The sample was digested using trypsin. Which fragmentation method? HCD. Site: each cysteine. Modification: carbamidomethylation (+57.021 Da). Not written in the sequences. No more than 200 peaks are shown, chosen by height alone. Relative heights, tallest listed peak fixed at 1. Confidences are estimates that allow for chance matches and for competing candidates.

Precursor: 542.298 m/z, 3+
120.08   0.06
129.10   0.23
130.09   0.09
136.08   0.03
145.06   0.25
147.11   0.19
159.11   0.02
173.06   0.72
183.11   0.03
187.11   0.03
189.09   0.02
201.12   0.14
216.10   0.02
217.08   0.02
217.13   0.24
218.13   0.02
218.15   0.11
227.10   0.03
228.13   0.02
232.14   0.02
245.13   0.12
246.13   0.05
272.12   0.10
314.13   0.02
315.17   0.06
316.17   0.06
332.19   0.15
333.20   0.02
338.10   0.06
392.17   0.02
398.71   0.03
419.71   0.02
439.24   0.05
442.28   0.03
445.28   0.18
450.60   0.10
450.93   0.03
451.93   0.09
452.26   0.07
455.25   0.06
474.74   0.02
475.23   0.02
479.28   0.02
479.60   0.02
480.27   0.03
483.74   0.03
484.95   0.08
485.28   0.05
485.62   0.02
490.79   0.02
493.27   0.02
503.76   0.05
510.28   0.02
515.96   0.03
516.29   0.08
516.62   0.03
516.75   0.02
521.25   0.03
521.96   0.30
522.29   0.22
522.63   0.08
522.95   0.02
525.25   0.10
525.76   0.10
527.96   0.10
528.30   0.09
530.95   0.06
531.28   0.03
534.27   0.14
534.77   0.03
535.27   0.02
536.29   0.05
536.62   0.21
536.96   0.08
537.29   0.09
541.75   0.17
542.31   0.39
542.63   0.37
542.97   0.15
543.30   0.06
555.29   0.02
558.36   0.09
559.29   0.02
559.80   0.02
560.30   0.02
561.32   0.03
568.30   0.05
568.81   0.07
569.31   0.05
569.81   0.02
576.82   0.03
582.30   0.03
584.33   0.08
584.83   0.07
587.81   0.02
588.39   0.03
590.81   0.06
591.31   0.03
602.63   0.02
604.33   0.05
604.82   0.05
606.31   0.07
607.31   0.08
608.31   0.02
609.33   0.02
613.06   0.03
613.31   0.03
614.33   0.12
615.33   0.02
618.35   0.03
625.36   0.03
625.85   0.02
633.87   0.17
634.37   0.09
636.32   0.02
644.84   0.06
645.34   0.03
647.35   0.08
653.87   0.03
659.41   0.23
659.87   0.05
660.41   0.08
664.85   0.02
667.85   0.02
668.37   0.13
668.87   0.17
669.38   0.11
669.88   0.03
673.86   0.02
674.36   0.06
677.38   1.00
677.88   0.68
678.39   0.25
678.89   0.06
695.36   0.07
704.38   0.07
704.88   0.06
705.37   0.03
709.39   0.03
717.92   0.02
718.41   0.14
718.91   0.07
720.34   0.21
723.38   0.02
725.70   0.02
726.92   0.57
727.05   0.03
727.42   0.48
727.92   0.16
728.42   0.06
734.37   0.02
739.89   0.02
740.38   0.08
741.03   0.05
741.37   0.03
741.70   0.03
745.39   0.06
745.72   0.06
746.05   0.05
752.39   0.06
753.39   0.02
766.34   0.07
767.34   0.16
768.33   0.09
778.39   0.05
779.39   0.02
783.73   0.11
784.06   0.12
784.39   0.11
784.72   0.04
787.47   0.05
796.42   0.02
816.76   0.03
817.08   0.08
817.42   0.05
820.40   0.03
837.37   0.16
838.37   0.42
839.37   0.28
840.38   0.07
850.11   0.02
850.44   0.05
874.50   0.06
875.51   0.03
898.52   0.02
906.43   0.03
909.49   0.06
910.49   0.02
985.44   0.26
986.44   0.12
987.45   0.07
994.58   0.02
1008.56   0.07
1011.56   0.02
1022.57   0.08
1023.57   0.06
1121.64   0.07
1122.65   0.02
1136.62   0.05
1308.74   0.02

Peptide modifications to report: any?
Yes, it is modified: carbamylation on the N-terminus.

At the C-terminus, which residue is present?
K (lysine).

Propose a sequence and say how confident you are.
[Carbamyl]-EVSVRHSQTILNAK
Conf.: 99%

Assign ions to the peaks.
129.10 [y1-H2O] | 130.09 [y1-NH3] | 145.06 [a1] | 147.11 [y1] | 159.11 [int VS-CO] | 173.06 [b1] | 187.11 [int VS] | 201.12 [y2-NH3] | 216.10 [int SQ] | 218.15 [y2] | 228.13 [int LN] | 272.12 [b2] | 315.17 [y3-NH3] | 332.19 [y3] | 333.20 [y3 isotope] | 419.71 [b7^2] | 442.28 [int VSVR] | 445.28 [y4] | 451.93 [y12^3] | 452.26 [y12^3 isotope] | 474.74 [b8-H2O^2] | 480.27 [int SVRH] | 483.74 [b8^2] | 484.95 [y13^3] | 485.28 [y13^3 isotope] | 485.62 [y13^3 2nd isotope] | 534.27 [b9^2] | 534.77 [b9^2 isotope] | 535.27 [b9^2 2nd isotope] | 536.29 [precursor-H2O^3] | 536.62 [precursor-NH3^3] | 536.96 [precursor-NH3^3 isotope] | 537.29 [precursor-NH3^3 2nd isotope] | 558.36 [y5] | 584.33 [y10^2] | 584.83 [y10^2 isotope] | 590.81 [b10^2] | 591.31 [b10^2 isotope] | 614.33 [b5] | 615.33 [b5 isotope] | 625.36 [y11-NH3^2] | 633.87 [y11^2] | 634.37 [y11^2 isotope] | 647.35 [b11^2] | 659.41 [y6] | 660.41 [y6 isotope] | 668.37 [y12-H2O^2] | 668.87 [y12-NH3^2] | 669.38 [y12-NH3^2 isotope] | 669.88 [y12-NH3^2 2nd isotope] | 677.38 [y12^2] | 677.88 [y12^2 isotope] | 678.39 [y12^2 2nd isotope] | 678.89 [y12^2 3rd isotope] | 695.36 [b12-H2O^2] | 704.38 [b12^2] | 704.88 [b12^2 isotope] | 705.37 [b12^2 2nd isotope] | 717.92 [y13-H2O^2] | 718.41 [y13-NH3^2] | 718.91 [y13-NH3^2 isotope] | 726.92 [y13^2] | 727.42 [y13^2 isotope] | 727.92 [y13^2 2nd isotope] | 728.42 [y13^2 3rd isotope] | 739.89 [b13^2] | 787.47 [y7] | 820.40 [b7-H2O] | 874.50 [y8] | 875.51 [y8 isotope] | 1011.56 [y9]
Likely co-fragmented peptide: PFACTICGR (2+, m/z 541.25): 232.14 [y2] | 245.13 [b2] | 316.17 [b3] | 392.17 [y3] | 606.31 [y5] | 837.37 [y7]